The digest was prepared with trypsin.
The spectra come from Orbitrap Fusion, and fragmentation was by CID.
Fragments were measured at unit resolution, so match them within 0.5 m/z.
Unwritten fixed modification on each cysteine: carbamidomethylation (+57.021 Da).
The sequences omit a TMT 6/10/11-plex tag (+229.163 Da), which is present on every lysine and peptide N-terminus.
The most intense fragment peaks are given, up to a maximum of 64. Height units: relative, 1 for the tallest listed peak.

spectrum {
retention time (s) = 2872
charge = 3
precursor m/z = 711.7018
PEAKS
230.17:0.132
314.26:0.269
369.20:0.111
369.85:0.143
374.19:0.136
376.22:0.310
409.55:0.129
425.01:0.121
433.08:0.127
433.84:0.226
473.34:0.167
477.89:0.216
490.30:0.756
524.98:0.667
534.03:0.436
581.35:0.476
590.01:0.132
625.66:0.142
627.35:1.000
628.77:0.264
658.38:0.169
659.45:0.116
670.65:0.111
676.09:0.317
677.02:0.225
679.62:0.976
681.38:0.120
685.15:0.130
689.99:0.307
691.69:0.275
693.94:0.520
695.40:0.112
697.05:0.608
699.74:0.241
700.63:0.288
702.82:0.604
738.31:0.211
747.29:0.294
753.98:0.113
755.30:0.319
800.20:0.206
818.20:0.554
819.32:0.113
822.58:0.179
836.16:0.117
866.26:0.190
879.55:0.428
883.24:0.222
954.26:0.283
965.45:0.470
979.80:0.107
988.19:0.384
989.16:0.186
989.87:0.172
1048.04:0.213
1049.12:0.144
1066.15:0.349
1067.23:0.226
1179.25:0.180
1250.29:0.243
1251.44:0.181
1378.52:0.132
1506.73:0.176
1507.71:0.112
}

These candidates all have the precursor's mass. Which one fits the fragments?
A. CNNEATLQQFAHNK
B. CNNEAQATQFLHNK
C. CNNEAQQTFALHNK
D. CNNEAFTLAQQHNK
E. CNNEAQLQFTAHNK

Answer: D, CNNEAFTLAQQHNK.

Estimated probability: 0.99
Annotated peaks:
314.26: y(3)^2
376.22: y(1)
477.89: y(6)^2
490.30: y(2)
524.98: b(7)-H2O^2
534.03: b(7)^2 or y(7)^2
581.35: b(8)-H2O^2
590.01: b(8)^2 or a(3)
625.66: b(9)^2
627.35: y(3)
658.38: y(9)^2
689.99: b(10)^2
693.94: y(10)^2
738.31: y(4)-NH3
747.29: b(4)
753.98: b(11)^2
755.30: y(4)
800.20: b(5)-H2O
818.20: b(5)
819.32: b(5) iso1
822.58: b(12)^2
879.55: b(13)^2
883.24: y(5)
954.26: y(6)
965.45: b(6)
1066.15: b(7)
1067.23: b(7) iso1
1378.52: b(10)
1506.73: b(11)
1507.71: b(11) iso1